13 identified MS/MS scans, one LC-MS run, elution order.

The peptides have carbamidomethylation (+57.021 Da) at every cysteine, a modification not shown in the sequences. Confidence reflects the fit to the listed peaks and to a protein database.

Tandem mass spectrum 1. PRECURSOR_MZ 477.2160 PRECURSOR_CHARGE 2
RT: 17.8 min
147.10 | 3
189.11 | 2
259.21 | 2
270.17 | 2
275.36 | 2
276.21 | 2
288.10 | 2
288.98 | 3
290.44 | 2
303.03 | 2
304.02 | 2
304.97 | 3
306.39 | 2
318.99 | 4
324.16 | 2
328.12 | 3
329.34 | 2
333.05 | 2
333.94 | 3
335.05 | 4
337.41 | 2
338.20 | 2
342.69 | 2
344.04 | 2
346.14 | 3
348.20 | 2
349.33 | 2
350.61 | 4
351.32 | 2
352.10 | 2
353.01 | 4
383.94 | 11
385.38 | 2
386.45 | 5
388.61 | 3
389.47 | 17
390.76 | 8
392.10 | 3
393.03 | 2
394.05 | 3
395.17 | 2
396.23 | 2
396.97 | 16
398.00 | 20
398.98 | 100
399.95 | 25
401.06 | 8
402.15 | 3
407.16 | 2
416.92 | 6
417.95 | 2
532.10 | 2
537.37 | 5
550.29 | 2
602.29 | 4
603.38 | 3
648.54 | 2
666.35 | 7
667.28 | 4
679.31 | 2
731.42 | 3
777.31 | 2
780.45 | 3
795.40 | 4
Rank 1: ASEEDM[+15.9949]KK
Confidence in the match: 0.99
Chemical formula: C37H64N10O17S
Cleavages seen: 6 of 7
From protein: Response regulator (B9G79_16500, A0A1Z3NC67)
Species: Bdellovibrio bacteriovorus
Residues whose order the peaks leave open: A1-S2
Assigned peaks: y1 +K = 147.10, y4 +DM[+15.9949]K = 537.37, y5 +E = 666.35, y6 +E = 795.40, y6++ = 398.00, b5 = 532.10, b6 +M[+15.9949] = 679.31, y6-H2O++ = 389.47, y5 isotope = 667.28

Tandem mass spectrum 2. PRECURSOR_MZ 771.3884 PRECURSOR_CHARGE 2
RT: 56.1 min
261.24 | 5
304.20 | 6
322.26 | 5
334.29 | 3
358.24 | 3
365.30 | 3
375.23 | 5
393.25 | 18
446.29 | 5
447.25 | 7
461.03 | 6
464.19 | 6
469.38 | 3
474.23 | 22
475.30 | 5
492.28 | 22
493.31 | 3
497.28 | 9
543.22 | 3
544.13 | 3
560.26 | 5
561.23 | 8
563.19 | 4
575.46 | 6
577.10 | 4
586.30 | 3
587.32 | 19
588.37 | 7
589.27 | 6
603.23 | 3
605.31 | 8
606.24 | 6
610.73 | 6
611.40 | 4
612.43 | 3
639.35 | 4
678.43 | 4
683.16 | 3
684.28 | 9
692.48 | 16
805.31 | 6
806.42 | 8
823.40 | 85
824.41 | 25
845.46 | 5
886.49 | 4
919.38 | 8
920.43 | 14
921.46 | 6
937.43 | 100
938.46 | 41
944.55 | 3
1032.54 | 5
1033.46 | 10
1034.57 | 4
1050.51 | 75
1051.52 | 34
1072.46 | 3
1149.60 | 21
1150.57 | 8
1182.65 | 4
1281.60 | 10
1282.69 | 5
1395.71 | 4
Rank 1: GTYAVINPNDHVNK
Confidence in the match: 0.99
Chemical formula: C67H104N20O22
Cleavages seen: 10 of 13
From protein: Aspartate ammonia-lyase (aspA, Q6MJC4)
Species: Bdellovibrio bacteriovorus
Residues whose order the peaks leave open: G1-T2, P8-D10
Assigned peaks: y2 +NK = 261.24, y4 +HV = 497.28, y7 +PND = 823.40, y8 +N = 937.43, y8++ = 469.38, y9 +I = 1050.51, y10 +V = 1149.60, y10++ = 575.46, y12++ +YA = 692.48, b3 +GTY = 322.26, b4 +A = 393.25, b5 +V = 492.28, b6 +I = 605.31, b11 = 1182.65, b12 +V = 1281.60, b13 +N = 1395.71, y7-H2O = 805.31, y7-NH3 = 806.42, y8-H2O = 919.38, y8-NH3 = 920.43, y9-H2O = 1032.54, y9-NH3 = 1033.46, b3-H2O = 304.20, b4-H2O = 375.23, b5-H2O = 474.23, b6-H2O = 587.32, a4 = 365.30, a5 = 464.19, b5-H2O isotope = 475.30, b5 isotope = 493.31, b6-H2O isotope = 588.37, y7 isotope = 824.41, y8-NH3 isotope = 921.46, y8 isotope = 938.46, y9-NH3 isotope = 1034.57, y9 isotope = 1051.52, y10 isotope = 1150.57, b12 isotope = 1282.69

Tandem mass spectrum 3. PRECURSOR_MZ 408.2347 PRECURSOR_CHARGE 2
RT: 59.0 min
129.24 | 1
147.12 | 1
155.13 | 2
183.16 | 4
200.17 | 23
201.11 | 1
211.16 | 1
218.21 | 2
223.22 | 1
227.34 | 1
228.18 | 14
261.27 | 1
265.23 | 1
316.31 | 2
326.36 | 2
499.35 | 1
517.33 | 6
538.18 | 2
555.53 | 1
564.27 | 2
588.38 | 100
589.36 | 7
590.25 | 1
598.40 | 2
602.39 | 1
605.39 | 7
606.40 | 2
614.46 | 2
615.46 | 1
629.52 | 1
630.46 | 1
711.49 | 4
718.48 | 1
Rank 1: NIADAIAK
Confidence in the match: 0.95
Chemical formula: C35H62N10O12
Cleavages seen: 2 of 7
From protein: Pilus assembly protein PilM (B9G79_10940, A0A1Z3N9A0)
Species: Bdellovibrio bacteriovorus
Residues whose order the peaks leave open: N1-I2, D4-K8
Assigned peaks: y5 = 517.33, y6 +A = 588.38, b2 +NI = 228.18, a2 or y2-H2O = 200.17, y6 isotope = 589.36

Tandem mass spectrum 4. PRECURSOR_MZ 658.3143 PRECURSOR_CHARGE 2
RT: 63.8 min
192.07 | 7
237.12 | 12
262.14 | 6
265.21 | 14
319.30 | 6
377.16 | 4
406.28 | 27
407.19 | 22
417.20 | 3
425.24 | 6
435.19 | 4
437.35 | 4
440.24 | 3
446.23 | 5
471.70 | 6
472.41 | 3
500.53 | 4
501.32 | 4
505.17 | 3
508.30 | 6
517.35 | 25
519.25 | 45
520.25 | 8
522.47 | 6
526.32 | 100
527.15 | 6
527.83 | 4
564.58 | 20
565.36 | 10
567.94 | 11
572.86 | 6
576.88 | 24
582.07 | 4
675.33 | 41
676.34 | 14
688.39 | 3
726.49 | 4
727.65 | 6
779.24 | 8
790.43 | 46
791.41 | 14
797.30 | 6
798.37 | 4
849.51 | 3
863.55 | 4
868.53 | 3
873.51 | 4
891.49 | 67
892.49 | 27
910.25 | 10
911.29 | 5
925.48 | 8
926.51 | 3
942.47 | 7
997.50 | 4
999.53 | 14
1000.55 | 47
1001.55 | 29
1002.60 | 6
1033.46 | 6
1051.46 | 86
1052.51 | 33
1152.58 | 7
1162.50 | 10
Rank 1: YTCTDGVLSTAK
Confidence in the match: 0.99
Chemical formula: C55H90N14O21S
Cleavages seen: 8 of 11
From protein: Right handed beta helix domain-containing protein (Bd1141, Q6MNU3)
Species: Bdellovibrio bacteriovorus
Residues whose order the peaks leave open: G6-V7, T10-K12
Assigned peaks: y3 +TAK = 319.30, y4 +S = 406.28, y5 +L = 519.25, y7 +GV = 675.33, y8 +D = 790.43, y9 +T = 891.49, y9++ = 446.23, y10 +C = 1051.46, y11 +T = 1152.58, y11++ = 576.88, b2 +YT = 265.21, b3 +C = 425.24, b7 = 797.30, b8 +L = 910.25, b9 +S = 997.50, y9-H2O = 873.51, y10-H2O = 1033.46, y10-H2O++ = 517.35, y11-H2O++ = 567.94, b4-H2O = 508.30, b7-H2O = 779.24, a2 = 237.12, b4 or y10++ = 526.32, y5 isotope = 520.25, y7 isotope = 676.34, y8 isotope = 791.41, b7 isotope = 798.37, b8 isotope = 911.29, y10 isotope = 1052.51

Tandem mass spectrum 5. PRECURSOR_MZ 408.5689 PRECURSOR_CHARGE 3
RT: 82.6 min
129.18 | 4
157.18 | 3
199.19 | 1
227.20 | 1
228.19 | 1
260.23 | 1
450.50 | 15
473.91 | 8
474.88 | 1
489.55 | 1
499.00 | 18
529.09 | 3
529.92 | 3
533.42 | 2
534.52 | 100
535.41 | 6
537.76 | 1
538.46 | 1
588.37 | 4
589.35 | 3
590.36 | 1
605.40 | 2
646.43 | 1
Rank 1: GVAPHFGQLLGK
Confidence in the match: 0.90
Chemical formula: C57H90N16O14
Cleavages seen: 3 of 11
From protein: DUF2007 domain-containing protein (B9G79_05450, A0A1Z3N6E1)
Species: Bdellovibrio bacteriovorus
Residues whose order the peaks leave open: G1-V2, H5-K12
Assigned peaks: y8++ = 450.50, y9++ +P = 499.00, y10++ +A = 534.52, b2 +GV = 157.18

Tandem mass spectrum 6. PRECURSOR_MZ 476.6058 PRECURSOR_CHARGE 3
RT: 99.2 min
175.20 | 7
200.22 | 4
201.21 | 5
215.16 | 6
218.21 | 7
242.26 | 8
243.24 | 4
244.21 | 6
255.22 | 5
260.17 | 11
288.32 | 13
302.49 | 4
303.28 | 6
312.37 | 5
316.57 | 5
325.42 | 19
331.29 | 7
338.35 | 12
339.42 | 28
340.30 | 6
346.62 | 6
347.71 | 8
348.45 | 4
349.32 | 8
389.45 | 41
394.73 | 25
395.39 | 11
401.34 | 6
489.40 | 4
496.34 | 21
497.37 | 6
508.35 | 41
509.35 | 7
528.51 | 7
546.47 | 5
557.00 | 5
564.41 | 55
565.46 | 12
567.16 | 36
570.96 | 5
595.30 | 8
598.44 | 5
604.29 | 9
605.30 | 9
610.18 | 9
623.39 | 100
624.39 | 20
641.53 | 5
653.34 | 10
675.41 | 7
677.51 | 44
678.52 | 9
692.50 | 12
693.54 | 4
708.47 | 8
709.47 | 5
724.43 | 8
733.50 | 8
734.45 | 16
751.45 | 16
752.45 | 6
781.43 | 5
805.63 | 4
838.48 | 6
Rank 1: LHSLLLQDGYLR
Confidence in the match: 0.99
Chemical formula: C65H106N18O18
Cleavages seen: 7 of 11
Residues whose order the peaks leave open: L1-S3, G9-Y10
Assigned peaks: y1 +R = 175.20, y2 +L = 288.32, y4 +GY = 508.35, y5 +D = 623.39, y6 +Q = 751.45, b3 +LHS = 338.35, b5 +LL = 564.41, b6 +L = 677.51, b6++ = 339.42, b7 +Q = 805.63, b10++ +DGY = 570.96, y5-H2O = 605.30, y6-NH3 = 734.45, y4 isotope = 509.35, b5 isotope = 565.46, y5 isotope = 624.39, b6 isotope = 678.52, y6 isotope = 752.45

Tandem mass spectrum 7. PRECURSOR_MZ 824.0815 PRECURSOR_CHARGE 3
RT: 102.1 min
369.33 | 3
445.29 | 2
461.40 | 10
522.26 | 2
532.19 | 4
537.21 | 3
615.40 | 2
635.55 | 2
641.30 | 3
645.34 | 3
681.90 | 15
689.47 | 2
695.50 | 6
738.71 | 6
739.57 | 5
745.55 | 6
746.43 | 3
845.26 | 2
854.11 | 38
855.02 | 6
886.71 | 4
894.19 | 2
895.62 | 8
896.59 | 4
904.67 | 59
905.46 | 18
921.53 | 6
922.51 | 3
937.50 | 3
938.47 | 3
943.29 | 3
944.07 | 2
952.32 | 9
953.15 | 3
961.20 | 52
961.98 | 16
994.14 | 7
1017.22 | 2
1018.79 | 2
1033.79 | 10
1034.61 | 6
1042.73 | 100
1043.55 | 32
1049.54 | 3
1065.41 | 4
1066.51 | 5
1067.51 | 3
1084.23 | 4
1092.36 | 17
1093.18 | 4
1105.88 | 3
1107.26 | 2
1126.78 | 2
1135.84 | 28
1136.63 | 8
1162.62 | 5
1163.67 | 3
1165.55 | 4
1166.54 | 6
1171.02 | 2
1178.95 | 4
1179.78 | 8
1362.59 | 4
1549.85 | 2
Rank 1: LSSVYLTGTMHDEDSPNHLILK
Confidence in the match: 0.99
Chemical formula: C108H172N28O36S
Cleavages seen: 9 of 21
Residues whose order the peaks leave open: L1-S2, G8-D12, E13-D14, S15-L19, I20-K22
Assigned peaks: y8 = 921.53, y8++ = 461.40, y10 +ED = 1165.55, y15++ = 854.11, y16++ +T = 904.67, y17++ +L = 961.20, y18++ +Y = 1042.73, y19++ +V = 1092.36, y20++ +S = 1135.84, b14 = 1549.85, b19++ = 1049.54, y18-H2O++ = 1033.79, b5-H2O = 532.19, b6-H2O = 645.34, y17-H2O++ or y17-NH3++ = 952.32

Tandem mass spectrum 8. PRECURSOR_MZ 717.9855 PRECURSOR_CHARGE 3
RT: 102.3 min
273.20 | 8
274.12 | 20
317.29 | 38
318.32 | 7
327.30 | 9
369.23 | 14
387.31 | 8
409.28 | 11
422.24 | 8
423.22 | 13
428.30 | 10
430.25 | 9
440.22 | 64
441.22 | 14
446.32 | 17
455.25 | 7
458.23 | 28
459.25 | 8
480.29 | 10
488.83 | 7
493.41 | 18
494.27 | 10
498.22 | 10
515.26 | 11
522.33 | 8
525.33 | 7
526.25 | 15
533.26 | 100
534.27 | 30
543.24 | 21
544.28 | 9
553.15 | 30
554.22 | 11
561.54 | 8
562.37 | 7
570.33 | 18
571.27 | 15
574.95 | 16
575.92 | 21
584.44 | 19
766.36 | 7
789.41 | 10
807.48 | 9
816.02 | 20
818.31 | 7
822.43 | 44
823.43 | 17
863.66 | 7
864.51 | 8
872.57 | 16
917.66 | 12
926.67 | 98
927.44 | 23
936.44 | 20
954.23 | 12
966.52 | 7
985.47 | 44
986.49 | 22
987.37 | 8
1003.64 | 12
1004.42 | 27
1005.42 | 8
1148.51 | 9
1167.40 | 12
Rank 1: NWSDHSGGYYYDNALYVK
Confidence in the match: 0.90
Chemical formula: C99H130N24O31
Cleavages seen: 8 of 17
From protein: PLD phosphodiesterase domain-containing protein (B9G79_01555, A0A1Z3N4E1)
Species: Bdellovibrio bacteriovorus
Residues whose order the peaks leave open: N1-W2, S3-Y9, D12-A14
Assigned peaks: y3 +YVK = 409.28, y4 +L = 522.33, y7 +DNA = 822.43, y8 +Y = 985.47, y8++ = 493.41, y9 +Y = 1148.51, y9++ = 574.95, y16++ = 926.67, b9 = 1004.42, b10 +Y = 1167.40, b10++ = 584.44, b14++ = 816.02, b15++ +L = 872.57, b16++ +Y = 954.23, b17++ +V = 1003.64, b7-H2O = 766.36, a2 = 273.20, y7 isotope = 823.43, y8 isotope = 986.49, b9 isotope = 1005.42

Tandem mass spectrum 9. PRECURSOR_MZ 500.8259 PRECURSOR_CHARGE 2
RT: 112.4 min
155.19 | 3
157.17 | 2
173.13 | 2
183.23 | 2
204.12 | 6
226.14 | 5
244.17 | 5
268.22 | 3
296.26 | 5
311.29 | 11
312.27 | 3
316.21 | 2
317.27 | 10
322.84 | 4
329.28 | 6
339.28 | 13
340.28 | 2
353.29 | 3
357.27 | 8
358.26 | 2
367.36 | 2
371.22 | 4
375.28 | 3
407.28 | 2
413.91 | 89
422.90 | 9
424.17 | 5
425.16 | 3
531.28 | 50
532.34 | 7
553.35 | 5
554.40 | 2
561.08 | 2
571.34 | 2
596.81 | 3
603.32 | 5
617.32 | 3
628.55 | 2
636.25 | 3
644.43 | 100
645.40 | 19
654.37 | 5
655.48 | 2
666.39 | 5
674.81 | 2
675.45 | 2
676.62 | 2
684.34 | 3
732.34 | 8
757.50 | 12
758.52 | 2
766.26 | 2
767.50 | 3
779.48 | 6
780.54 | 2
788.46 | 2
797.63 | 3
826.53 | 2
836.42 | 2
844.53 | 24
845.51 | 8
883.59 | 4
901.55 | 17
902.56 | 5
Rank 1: VGSIITILGK
Confidence in the match: 0.99
Chemical formula: C46H85N11O13
Cleavages seen: 8 of 9
From protein: Ferrous iron transporter A (B9G79_09755, A0A1Z3N8S0)
Species: Bdellovibrio bacteriovorus
Residues whose order the peaks leave open: G9-K10
Assigned peaks: y2 +GK = 204.12, y3 +L = 317.27, y5 +TI = 531.28, y6 +I = 644.43, y7 +I = 757.50, y8 +S = 844.53, y8++ = 422.90, y9 +G = 901.55, b2 +VG = 157.17, b3 +S = 244.17, b4 +I = 357.27, b6 +IT = 571.34, b7 +I = 684.34, b8 +L = 797.63, y8-H2O++ = 413.91, y9-H2O = 883.59, b3-H2O = 226.14, b4-H2O = 339.28, b6-H2O = 553.35, b7-H2O = 666.39, b8-H2O = 779.48, b9-H2O = 836.42, a4 = 329.28, b4 isotope = 358.26, y5 isotope = 532.34, y6 isotope = 645.40, y7 isotope = 758.52, b8-H2O isotope = 780.54, y8 isotope = 845.51, y9 isotope = 902.56

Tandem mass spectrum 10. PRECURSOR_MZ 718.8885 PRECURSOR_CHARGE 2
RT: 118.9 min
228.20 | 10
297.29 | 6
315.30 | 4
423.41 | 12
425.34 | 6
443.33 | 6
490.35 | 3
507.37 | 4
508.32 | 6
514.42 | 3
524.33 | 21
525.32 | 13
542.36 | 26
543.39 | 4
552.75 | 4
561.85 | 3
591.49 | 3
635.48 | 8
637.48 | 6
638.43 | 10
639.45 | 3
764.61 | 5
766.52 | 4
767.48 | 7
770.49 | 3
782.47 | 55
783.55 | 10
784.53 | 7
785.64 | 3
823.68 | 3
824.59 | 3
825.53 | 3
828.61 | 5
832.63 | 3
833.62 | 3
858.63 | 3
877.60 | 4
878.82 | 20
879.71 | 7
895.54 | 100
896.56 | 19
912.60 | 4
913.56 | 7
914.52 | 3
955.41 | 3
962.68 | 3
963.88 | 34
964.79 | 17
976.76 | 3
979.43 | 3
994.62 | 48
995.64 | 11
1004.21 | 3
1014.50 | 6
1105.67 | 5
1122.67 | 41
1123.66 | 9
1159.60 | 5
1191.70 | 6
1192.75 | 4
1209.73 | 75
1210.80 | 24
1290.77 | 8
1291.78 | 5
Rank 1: NLSQVIEETYLK
Confidence in the match: 0.99
Chemical formula: C64H105N15O22
Cleavages seen: 9 of 11
From protein: Type I restriction enzyme endonuclease subunit (hsdR, Q6MH63)
Species: Bdellovibrio bacteriovorus
Residues whose order the peaks leave open: N1-L2, Y10-L11
Assigned peaks: y3 +YLK = 423.41, y6 +EET = 782.47, y7 +I = 895.54, y8 +V = 994.62, y9 +Q = 1122.67, y9++ = 561.85, y10 +S = 1209.73, b2 +NL = 228.20, b3 +S = 315.30, b4 +Q = 443.33, b5 +V = 542.36, b7 +IE = 784.53, b8 +E = 913.56, b9 +T = 1014.50, b11 +YL = 1290.77, y4-NH3 = 507.37, y5-H2O = 635.48, y7-H2O = 877.60, y9-NH3 = 1105.67, y10-H2O = 1191.70, b3-H2O = 297.29, b4-H2O = 425.34, b6-H2O = 637.48, b6-NH3 = 638.43, b7-H2O = 766.52, b7-NH3 = 767.48, b10-H2O = 1159.60, a5 = 514.42, b5-H2O or y4 = 524.33, b5 isotope = 543.39, b6-NH3 isotope = 639.45, y6 isotope = 783.55, b7 isotope = 785.64, y7 isotope = 896.56, b8 isotope = 914.52, y8 isotope = 995.64, y9 isotope = 1123.66, y10 isotope = 1210.80, b11 isotope = 1291.78

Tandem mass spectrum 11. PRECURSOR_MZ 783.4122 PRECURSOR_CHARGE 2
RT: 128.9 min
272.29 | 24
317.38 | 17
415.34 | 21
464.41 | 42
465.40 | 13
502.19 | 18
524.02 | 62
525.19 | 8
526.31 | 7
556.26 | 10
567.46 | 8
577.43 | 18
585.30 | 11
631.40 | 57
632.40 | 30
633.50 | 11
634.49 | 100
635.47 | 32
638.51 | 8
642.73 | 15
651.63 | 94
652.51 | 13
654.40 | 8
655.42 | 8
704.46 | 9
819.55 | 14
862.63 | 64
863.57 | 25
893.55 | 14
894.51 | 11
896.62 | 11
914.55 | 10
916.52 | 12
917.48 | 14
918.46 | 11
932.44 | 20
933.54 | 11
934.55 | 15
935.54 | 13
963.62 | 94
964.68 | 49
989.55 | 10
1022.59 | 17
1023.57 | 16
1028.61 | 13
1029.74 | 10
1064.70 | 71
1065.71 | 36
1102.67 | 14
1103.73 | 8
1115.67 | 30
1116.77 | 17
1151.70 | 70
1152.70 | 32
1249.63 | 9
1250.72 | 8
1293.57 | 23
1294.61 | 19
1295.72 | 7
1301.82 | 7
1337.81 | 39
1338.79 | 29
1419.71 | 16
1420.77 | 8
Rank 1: VEWSTTDLGIFGIK
Confidence in the match: 0.99
Chemical formula: C73H112N16O22
Cleavages seen: 11 of 13
From protein: Long-chain fatty-acid-CoA ligase (Bd3149, Q6MIK6)
Species: Bdellovibrio bacteriovorus
Residues whose order the peaks leave open: V1-E2, G12-I13
Assigned peaks: y3 +GIK = 317.38, y4 +F = 464.41, y5 +I = 577.43, y6 +G = 634.49, y8 +DL = 862.63, y9 +T = 963.62, y10 +T = 1064.70, y11 +S = 1151.70, y12 +W = 1337.81, b3 +VEW = 415.34, b4 +S = 502.19, b6 +TT = 704.46, b7 +D = 819.55, b8 +L = 932.44, b9 +G = 989.55, b10 +I = 1102.67, b11 +F = 1249.63, b13 +GI = 1419.71, y10-H2O++ = 524.02, y11-H2O++ = 567.46, b5-H2O = 585.30, b8-H2O = 914.55, y4 isotope = 465.40, y6 isotope = 635.47, y8 isotope = 863.57, b8 isotope = 933.54, y9 isotope = 964.68, y10 isotope = 1065.71, b10 isotope = 1103.73, y11 isotope = 1152.70, b11 isotope = 1250.72, y12 isotope = 1338.79, b13 isotope = 1420.77

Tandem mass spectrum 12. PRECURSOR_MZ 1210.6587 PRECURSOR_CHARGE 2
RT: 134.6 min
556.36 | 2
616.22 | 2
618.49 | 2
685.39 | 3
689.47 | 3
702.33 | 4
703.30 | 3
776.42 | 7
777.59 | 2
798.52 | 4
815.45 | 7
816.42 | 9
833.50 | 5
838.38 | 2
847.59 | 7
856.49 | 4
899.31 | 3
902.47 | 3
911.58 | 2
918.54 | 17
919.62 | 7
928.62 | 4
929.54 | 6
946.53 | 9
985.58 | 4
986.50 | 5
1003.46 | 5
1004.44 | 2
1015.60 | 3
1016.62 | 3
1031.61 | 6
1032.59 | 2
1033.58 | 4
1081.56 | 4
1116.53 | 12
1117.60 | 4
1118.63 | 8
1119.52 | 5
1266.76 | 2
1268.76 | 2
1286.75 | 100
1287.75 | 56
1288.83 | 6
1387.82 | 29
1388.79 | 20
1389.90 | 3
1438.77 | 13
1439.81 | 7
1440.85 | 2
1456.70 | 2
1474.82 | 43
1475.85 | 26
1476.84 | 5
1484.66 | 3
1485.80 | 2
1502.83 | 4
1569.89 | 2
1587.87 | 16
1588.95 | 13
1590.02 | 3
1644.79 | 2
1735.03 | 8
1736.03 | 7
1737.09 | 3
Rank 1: ISLENEFLSTPASIAASASLSALK
Confidence in the match: 0.99
Chemical formula: C107H178N26O37
Cleavages seen: 12 of 23
From protein: Pyruvate kinase (B9G79_08650, A0A1Z3N867)
Species: Bdellovibrio bacteriovorus
Residues whose order the peaks leave open: I1-E6, P11-A12, S19-K24
Assigned peaks: y6 = 618.49, y7 +A = 689.47, y8 +S = 776.42, y9 +A = 847.59, y10 +A = 918.54, y11 +I = 1031.61, y12 +S = 1118.63, y14 +PA = 1286.75, y15 +T = 1387.82, y16 +S = 1474.82, y17 +L = 1587.87, y18 +F = 1735.03, b7 = 833.50, b8 +L = 946.53, b9 +S = 1033.58, b14 = 1502.83, b16 +AA = 1644.79, y14-H2O = 1268.76, y17-H2O = 1569.89, b7-H2O = 815.45, b7-NH3 = 816.42, b8-H2O = 928.62, b8-NH3 = 929.54, b9-H2O = 1015.60, b10-H2O = 1116.53, y8 isotope = 777.59, y10 isotope = 919.62, y11 isotope = 1032.59, y12 isotope = 1119.52, y14 isotope = 1287.75, y15 isotope = 1388.79, y16 isotope = 1475.85, y17 isotope = 1588.95, y18 isotope = 1736.03

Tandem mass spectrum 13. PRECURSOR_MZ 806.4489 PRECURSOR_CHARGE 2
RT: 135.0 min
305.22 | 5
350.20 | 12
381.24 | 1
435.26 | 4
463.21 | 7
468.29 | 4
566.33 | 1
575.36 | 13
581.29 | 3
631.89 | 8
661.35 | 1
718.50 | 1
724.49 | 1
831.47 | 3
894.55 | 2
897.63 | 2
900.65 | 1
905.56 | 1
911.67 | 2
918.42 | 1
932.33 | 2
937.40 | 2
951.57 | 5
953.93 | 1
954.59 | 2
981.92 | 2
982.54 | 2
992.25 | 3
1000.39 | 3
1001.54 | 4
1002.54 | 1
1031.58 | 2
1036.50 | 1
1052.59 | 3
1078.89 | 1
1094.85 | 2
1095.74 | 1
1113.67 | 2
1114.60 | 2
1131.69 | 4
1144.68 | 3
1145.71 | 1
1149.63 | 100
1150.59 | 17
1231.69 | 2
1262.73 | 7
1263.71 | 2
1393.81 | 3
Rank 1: AFMLPTGLSLLSFSK
Confidence in the match: 0.99
Chemical formula: C76H122N16O20S
Cleavages seen: 9 of 14
From protein: Aspartate aminotransferase (B9G79_11495, A0A1Z3N9M2)
Species: Bdellovibrio bacteriovorus
Residues whose order the peaks leave open: A1-F2, G7-L8, S9-L10, F13-K15
Assigned peaks: y3 +FSK = 381.24, y4 +S = 468.29, y5 +L = 581.29, y9 = 951.57, y10 +T = 1052.59, y11 +P = 1149.63, y11++ = 575.36, y12 +L = 1262.73, y12++ = 631.89, y13 +M = 1393.81, b3 +AFM = 350.20, b4 +L = 463.21, b8 = 831.47, b10 +SL = 1031.58, b11 +L = 1144.68, b12 +S = 1231.69, y11-H2O = 1131.69, a4 = 435.26, b11 isotope = 1145.71, y11 isotope = 1150.59, y12 isotope = 1263.71

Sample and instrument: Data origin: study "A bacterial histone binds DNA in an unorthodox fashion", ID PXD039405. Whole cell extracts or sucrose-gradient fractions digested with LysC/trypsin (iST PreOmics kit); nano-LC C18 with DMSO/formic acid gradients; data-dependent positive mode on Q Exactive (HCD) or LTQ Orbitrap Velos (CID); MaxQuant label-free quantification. Conditions of this sample: organism: Bdellovibrio bacteriovorus; material: cells; extract: sucrose gradient top fraction (soluble cytosolic proteins); method: LTQ Orbitrap Velos, CID, 120 min stepped gradient. The peptides come from proteins digested with trypsin. Fragmentation used: CID. Low-resolution MS/MS; allow 0.5 m/z on fragment masses.